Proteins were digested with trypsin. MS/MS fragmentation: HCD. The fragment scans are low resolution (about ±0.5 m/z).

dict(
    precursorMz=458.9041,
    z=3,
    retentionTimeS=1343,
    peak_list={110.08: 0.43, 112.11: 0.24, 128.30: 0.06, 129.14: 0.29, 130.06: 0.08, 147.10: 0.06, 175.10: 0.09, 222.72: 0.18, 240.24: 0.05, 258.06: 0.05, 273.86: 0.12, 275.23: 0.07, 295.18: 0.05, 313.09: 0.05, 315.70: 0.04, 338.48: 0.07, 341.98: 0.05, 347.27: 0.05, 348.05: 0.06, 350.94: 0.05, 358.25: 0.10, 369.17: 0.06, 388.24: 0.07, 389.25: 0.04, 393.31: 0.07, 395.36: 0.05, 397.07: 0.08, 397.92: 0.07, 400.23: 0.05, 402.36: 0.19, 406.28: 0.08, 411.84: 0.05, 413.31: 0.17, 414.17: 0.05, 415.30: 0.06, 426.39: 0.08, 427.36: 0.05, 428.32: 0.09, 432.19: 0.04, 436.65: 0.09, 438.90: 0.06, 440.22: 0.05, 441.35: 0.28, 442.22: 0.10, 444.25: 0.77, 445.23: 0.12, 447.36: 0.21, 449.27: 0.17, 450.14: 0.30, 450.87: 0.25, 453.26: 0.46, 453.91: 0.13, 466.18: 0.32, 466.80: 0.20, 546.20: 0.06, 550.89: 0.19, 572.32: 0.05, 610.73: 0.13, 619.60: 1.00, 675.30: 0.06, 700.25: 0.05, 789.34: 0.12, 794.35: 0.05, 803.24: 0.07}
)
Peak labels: 175.10 (y1); 347.27 (y3); 444.25 (y4); 222.72 (y4(2+)); 572.32 (y5); 350.94 (y6(2+)); 415.30 (y7(2+)); 619.60 (y10(2+)); 275.23 (b2); 546.20 (b4); 273.86 (b4(2+)); 675.30 (b5); 803.24 (b6); 402.36 (b6(2+)); 466.18 (b7(2+)); 406.28 (y7-H2O(2+)); 413.31 (b3-H2O or y10(3+)); 453.26 (precursor-H2O(3+)); 110.08 (H immonium); 445.23 (y4+i)
Rank 1: HHRDEQKPATR
Match confidence: firm, 99%
PTMs: none
Monoisotopic mass: 1373.6912 Da
Error: -0.6 ppm
Matched intensity: 50%
Cleavages seen: 8 of 10
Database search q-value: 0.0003
Observed mass: 1373.690 Da
Order not fixed by the main ion series: R3-D4, A9-T10